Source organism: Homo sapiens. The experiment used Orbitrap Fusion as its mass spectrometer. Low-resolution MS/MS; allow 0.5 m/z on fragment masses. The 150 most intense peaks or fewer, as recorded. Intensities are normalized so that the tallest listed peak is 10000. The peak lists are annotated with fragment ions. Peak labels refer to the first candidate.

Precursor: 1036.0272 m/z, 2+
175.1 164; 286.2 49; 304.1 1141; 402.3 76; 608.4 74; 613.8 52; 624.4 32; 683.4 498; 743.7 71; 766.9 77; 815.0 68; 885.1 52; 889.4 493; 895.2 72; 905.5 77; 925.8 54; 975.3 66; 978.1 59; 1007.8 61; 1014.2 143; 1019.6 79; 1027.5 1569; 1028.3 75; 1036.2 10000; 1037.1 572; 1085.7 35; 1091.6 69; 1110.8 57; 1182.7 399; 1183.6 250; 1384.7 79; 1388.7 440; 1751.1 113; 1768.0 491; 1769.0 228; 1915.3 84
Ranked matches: no confident match